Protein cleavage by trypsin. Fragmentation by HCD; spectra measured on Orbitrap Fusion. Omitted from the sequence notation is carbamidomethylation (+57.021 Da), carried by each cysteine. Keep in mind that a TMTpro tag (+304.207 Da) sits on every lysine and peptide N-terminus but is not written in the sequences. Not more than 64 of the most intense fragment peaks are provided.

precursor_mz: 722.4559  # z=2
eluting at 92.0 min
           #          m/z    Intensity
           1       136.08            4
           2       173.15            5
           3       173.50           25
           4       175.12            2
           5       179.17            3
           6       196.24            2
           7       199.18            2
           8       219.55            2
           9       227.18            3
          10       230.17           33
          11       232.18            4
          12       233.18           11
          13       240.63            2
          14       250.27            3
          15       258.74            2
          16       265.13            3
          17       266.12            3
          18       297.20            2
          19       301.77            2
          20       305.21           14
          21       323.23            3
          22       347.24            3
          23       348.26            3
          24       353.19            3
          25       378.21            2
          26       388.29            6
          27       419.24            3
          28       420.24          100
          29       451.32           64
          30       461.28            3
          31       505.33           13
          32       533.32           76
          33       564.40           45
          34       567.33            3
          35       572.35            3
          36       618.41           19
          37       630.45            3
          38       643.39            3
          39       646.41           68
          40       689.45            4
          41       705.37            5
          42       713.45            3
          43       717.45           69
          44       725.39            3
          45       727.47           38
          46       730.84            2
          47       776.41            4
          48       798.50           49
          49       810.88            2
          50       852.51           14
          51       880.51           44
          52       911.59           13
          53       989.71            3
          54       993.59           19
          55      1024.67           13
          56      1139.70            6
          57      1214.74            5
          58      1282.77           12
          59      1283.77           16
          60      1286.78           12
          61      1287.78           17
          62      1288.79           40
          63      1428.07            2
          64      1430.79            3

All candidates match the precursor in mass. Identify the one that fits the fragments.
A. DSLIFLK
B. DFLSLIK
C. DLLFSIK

Answer: C

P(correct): 85%
Ion assignments: 420.24: b1, 533.32: b2, 646.41: b3, 451.32: y1, 798.50: y4, 564.40: y2, 880.51: b5, 618.41: a3, 993.59: b6, 852.51: a5, 305.21: cleaved tag, 911.59: y5, 1024.67: y6, 505.33: a2, 227.18: internal LL, 461.28: internal LLFS, 713.45: precursor-H2O²⁺, 199.18: internal LL-CO